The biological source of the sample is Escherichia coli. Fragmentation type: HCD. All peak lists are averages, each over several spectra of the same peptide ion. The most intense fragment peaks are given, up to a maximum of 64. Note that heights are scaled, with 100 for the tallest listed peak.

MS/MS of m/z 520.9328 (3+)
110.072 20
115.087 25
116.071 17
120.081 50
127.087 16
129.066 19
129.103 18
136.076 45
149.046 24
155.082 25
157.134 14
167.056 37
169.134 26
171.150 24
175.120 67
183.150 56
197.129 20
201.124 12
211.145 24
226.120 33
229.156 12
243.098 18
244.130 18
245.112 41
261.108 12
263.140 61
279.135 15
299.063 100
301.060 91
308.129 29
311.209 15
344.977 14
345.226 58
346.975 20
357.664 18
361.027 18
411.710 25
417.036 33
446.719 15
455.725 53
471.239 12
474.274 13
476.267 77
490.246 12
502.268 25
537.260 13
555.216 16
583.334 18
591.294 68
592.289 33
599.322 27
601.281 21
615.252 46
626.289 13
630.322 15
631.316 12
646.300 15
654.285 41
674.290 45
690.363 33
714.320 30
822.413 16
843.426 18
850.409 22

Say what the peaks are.
b_2 = 129.066 | imm(Y) = 136.076 | y_1 = 175.120 | b_3 = 226.120 | y_3 = 345.226 | y_4 = 476.267 | y_5 = 591.294 | y_5 13C = 592.289 | y_6 = 690.363

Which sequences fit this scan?
AGPLAGY[+44.9851]PVVDMGIR
Confidence in the match: 99%
Could also be: none

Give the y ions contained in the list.
y1, y3, y4, y5 and y6.

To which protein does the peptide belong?
Elongation factor G (fusA, P0A6M8), residues 563 to 577.